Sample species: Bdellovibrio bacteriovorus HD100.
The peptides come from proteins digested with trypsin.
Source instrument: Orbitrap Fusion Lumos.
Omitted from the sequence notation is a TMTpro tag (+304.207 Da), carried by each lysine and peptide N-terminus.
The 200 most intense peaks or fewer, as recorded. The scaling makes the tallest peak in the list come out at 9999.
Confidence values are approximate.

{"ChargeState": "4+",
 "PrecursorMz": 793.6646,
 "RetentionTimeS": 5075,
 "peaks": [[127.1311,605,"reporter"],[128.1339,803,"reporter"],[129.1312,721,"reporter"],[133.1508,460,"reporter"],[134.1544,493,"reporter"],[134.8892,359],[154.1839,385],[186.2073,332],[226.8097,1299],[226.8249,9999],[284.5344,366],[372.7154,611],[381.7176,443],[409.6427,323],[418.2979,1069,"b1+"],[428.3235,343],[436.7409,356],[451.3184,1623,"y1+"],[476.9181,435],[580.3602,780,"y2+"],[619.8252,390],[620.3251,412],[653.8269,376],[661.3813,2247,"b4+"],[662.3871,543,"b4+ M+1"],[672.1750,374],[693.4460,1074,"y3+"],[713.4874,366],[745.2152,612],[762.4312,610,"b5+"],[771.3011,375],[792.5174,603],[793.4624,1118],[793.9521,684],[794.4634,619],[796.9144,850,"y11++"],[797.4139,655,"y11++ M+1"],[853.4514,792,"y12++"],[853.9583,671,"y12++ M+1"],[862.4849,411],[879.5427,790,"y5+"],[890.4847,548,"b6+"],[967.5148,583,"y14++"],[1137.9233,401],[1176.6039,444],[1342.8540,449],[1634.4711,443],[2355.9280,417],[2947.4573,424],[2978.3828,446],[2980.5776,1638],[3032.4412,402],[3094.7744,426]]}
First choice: IGGETQSNFDLIFDEANHSVIEK
Probability correct: 0.99
PTMs: only the fixed ones | Formula: C128[13C]14H221N31[15N]4O46 | Calculated monoisotopic mass: 3170.6381 Da | Precursor error: -2.8 ppm | Backbone bonds with an ion: 11 of 22 | Protein match: OmpR/PhoB-type domain-containing protein (Bd3743, Q6MH20) | Observed mass: 3170.629 Da | Stretches of unproven order: G2-E4, S7-F9, D10-L11, F13-H18, S19-V20